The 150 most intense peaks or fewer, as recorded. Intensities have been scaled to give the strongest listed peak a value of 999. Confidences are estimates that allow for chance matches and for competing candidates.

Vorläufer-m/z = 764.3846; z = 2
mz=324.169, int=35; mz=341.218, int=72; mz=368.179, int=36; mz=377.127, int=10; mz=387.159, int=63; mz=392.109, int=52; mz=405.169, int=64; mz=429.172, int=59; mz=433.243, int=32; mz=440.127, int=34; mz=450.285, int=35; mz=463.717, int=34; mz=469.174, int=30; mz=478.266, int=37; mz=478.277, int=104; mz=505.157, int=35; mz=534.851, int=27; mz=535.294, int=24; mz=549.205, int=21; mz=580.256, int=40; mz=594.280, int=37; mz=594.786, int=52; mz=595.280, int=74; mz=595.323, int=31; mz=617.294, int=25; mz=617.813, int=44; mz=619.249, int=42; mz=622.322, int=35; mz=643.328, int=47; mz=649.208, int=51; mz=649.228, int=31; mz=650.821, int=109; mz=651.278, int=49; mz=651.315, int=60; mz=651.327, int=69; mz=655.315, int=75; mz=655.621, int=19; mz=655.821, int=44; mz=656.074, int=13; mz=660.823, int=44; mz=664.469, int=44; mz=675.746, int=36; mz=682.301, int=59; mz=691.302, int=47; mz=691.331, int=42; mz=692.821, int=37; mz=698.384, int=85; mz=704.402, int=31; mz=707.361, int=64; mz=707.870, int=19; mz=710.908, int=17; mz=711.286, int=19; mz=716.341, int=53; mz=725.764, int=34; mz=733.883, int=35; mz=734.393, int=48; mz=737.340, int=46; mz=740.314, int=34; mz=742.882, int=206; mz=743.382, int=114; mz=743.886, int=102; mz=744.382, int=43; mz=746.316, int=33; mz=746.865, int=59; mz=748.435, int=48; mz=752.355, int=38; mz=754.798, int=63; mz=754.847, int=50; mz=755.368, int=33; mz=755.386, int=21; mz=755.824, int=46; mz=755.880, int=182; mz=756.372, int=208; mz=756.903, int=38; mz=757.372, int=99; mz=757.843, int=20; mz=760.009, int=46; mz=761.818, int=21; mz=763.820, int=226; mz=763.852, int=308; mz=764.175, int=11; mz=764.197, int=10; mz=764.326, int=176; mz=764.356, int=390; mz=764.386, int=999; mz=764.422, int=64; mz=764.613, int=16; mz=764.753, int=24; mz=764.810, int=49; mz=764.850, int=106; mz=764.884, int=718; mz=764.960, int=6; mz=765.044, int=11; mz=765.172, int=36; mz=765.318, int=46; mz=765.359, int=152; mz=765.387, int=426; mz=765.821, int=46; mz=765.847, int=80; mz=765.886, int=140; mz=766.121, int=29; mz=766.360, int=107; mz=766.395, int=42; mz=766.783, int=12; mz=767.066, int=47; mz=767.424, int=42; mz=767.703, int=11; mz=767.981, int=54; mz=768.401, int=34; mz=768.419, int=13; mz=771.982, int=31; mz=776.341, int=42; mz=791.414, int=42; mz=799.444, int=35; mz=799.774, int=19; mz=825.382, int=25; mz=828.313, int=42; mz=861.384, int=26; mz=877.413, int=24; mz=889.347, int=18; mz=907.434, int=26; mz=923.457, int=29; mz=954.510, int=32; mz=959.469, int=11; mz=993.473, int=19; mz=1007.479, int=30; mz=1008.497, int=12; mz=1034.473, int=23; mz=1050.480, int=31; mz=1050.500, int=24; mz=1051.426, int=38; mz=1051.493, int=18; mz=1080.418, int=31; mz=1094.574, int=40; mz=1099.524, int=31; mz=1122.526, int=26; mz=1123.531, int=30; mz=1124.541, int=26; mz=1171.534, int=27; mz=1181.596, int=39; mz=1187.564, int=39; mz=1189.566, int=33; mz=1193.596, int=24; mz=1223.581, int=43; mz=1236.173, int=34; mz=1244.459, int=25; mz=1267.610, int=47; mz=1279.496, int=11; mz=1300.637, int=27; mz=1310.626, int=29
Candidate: NIIHGSDSVK(carb)SAEK
Est. probability: 0.80
Lower-ranked matches: NIIHGSDSVKSAEK(carb) (confidence 0.05)
Precursor neutral mass: 1526.755 Da
Annotation for the first candidate:
prec(2+): 764.39
prec-NH3(2+): 755.88
y12(2+): 650.82
b4: 478.28
b3: 341.22
y12(2+) M+1: 651.33
y13(2+): 707.36
y11(2+) M+1: 594.79
b7: 737.34
b12-H2O(2+): 617.81
b13(2+): 691.33
y7: 791.41
b10: 1094.57
y11: 1187.56
b11: 1181.60
y11(2+): 594.28
b6: 622.32
y6: 704.40
b9: 923.46
y12: 1300.64
b5: 535.29
y10: 1050.50
prec-H2O(2+): 755.39
y9: 993.47

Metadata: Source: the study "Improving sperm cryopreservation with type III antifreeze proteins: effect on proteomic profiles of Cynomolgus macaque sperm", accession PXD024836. Conditions of this sample: organism: Macaca fascicularis; material: sperm. The digest was prepared with trypsin. MS/MS acquired on timsTOF Pro.